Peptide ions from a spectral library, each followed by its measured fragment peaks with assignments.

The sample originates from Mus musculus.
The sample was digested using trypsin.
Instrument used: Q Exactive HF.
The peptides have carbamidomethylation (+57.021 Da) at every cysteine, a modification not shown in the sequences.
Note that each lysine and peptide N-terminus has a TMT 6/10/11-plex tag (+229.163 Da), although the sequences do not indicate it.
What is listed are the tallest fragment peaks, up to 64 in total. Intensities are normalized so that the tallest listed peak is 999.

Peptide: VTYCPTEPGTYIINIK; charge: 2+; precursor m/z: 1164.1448
	133.043=59 Imm-C(cam)
	136.076=78 Imm-Y
	155.082=40 int. PG
	173.150=45
	175.157=26
	176.160=54
	181.097=58 int. PT-18
	186.153=35
	188.160=69
	199.108=26 int. PT
	228.135=35 int. IN
	229.167=27
	230.170=999 tag ion
	237.124=32 int. TY-28
	238.119=88 int. PGT-18
	256.130=87 int. PGT
	265.119=34 int. TY
	301.244=304 a1
	310.140=48 int. PTE-18
	328.150=51 int. PTE
	329.239=426 b1
	341.128=29 int. CPT-18
	359.139=34 int. CPT
	367.163=26
	373.189=33
	376.276=396 y1
	386.261=99
	386.297=29
	391.198=68
	401.183=55
	402.292=58 a2
	412.276=64 b2-18
	419.193=130 int. PGTY
	430.287=417 b2
	470.172=25
	489.361=177 y2
	504.283=73 int. YIIN
	514.267=32
	521.329=26
	532.278=96 int. PGTYI
	549.324=48
	565.356=173 a3
	575.340=79 b3-18
	586.378=36 y3-17
	593.351=281 b3
	603.404=270 y3
	610.378=34
	645.364=32 int. PGTYII
	662.373=83
	716.489=185 y4
	725.387=307 a4
	742.377=31
	753.382=356 b4
	759.406=35
	829.573=63 y5
	907.457=26
	923.489=41 a6
	933.474=26 b6-18
	951.482=81 b6
	992.633=36 y6
	1052.530=86 a7
	1062.514=32 b7-18
	1080.526=218 b7
	1247.759=110 y9
Estimated probability: 99%

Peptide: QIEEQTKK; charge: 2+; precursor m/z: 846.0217
	110.072=40
	155.126=58
	156.123=42
	157.133=30
	158.130=37
	158.136=69
	159.133=65
	171.077=29
	173.150=90
	175.119=57
	175.156=50
	176.160=107
	186.153=46
	188.160=82
	229.167=36
	230.170=999 tag ion
	247.197=63
	313.243=35
	330.234=213 a1
	358.229=500 b1
	376.276=206 y1
	443.318=71 a2
	471.313=155 b2
	481.824=38 y4^2
	546.345=29 y5^2
	572.362=42 a3
	576.409=30
	600.356=177 b3
	633.378=35
	667.397=56
	701.404=35 a4
	708.895=38
	729.400=119 b4
	733.535=125 y2
	746.424=31
	765.439=57
	767.457=45
	768.964=32
	805.513=28
	829.466=40 a5
	834.582=116 y3
	837.015=55 precursor-18^2
	837.509=87 precursor-17^2
	857.458=113 b5
	945.615=37 y4-17
	958.507=67 b6
	962.642=99 y4
	1091.685=91 y5
	1158.634=33
	1176.677=38
	1202.720=27 y6-18
	1220.729=118 y6
	1315.763=53 b7
	1333.804=142 y7
	1374.777=36
	1376.781=43
	1380.800=30
	1461.869=70
	1515.880=73
	1516.885=79
	1518.890=52
	1532.907=200
	1533.907=402
	1536.915=250
Estimated probability: 99%